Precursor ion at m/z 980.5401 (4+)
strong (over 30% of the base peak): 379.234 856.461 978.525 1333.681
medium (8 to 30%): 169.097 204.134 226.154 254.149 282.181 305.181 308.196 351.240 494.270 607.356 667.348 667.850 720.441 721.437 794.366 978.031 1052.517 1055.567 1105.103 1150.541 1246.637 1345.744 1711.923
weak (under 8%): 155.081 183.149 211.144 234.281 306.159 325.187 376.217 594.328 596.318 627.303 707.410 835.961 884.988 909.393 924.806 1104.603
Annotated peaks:
- 204.134: y2 +GK
- 305.181: y3 +T
- 376.217: y4 +A
- 594.328: y6 +FA
- 707.410: y7 +I
- 1052.517: y10 +C[Carbamidomethyl]NA
- 1333.681: y13 +PAL
- 667.348: y13++
- 1711.923: y17
- 856.461: y17++
- 494.270: b5
- 607.356: b6 +L
- 720.441: b7 +L
- 1345.744: b13
- 978.031: b20++
- 1104.603: b23++ +PGV
- 155.081: internal PG
- 169.097: internal AP
- 183.149: internal LP-CO
- 211.144: internal LP
- 226.154: internal KP
- 254.149: internal PGV
- 282.181: internal PIA
- 308.196: internal PPI
- 325.187: internal PLGG
- 379.234: internal PPIA
- 667.850: y13++ isotope
- 978.525: b20++ isotope
Top candidate: AVSVHLLKPDGDLPLGGVGEPGVPPIAPALC[Carbamidomethyl]NAIFAATGK 0.90
Modifications: carbamidomethylation on C31; Calculated monoisotopic mass: 3918.1077 Da; Error: +6.0 ppm; Share of listed intensity explained: 81%; From protein: Probable aldehyde dehydrogenase (PA2378, Q9I1A1); Location: 715-754; Measured neutral mass: 3918.131 Da; Order taken from the database: A1-H5, K8-L13, P14-E20, P21-V23, P24-A27, P28-L30, C31-A33, F35-A36, G39-K40

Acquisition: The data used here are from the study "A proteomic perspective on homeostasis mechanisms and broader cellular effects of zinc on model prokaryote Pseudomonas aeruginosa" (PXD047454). The biological material was derived from Pseudomonas aeruginosa PAO1. Sample conditions: material: cells; medium: M9 minimal medium; time: 16 h (mid-log phase). Digestion: trypsin. Instrument = Q Exactive.